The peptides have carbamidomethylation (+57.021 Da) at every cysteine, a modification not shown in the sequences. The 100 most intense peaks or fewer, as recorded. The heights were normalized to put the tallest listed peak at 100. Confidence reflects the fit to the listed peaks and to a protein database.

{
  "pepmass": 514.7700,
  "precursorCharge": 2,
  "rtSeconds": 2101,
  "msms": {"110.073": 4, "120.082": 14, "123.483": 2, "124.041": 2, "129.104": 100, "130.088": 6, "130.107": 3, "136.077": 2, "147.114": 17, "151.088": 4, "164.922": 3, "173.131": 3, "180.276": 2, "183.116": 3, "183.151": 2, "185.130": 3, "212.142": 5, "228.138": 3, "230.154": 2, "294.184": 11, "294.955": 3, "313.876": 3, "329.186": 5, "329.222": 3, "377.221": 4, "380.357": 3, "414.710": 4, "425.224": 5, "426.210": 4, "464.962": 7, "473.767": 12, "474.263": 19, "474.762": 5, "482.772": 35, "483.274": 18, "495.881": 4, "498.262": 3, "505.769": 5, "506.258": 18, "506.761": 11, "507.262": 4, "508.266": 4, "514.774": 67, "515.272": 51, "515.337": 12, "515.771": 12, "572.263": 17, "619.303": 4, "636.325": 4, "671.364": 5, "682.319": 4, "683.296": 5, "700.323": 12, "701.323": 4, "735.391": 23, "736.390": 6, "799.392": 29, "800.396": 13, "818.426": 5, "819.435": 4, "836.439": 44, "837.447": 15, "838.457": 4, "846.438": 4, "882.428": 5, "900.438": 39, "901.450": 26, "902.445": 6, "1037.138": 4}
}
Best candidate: KTVQM[+15.9949]MFK
Certainty: strong
Alternative assignments: KTVQMM[+15.9949]FK, very weak
Same sequence; the site is what is uncertain.
PTMs: oxidation on M5
Calculated mass: 1027.5195 Da
Mass error: +5.8 ppm
Bonds covered: 7 of 7
Organism: Homo sapiens
Ion assignments for the first candidate:
120.082: imm. F
129.104: y1-H2O
130.088: y1-NH3
130.107: y1-H2O isotope
147.114: y1
212.142: b2-H2O
230.154: b2
294.184: y2
329.186: internal TVQ
329.222: b3
425.224: y3
482.772: parent-CH4SO++
483.274: parent-CH4SO++ isotope
505.769: parent-H2O++
506.258: parent-NH3++
506.761: parent-NH3++ isotope
507.262: parent-NH3++ 2nd isotope
508.266: y4-CH4SO
514.774: parent++
515.272: parent++ isotope
515.771: parent++ 2nd isotope
572.263: y4
636.325: y5-CH4SO
671.364: b6-CH4SO
683.296: y5-NH3
700.323: y5
701.323: y5 isotope
735.391: y6-CH4SO
736.390: y6-CH4SO isotope
799.392: y6
800.396: y6 isotope
818.426: b7-CH4SO
819.435: b7-CH4SO isotope
836.439: y7-CH4SO
837.447: y7-CH4SO isotope
838.457: y7-CH4SO 2nd isotope
882.428: b7
900.438: y7

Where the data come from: The sample is from Homo sapiens. Proteins were digested with trypsin. The fragmentation method was HCD.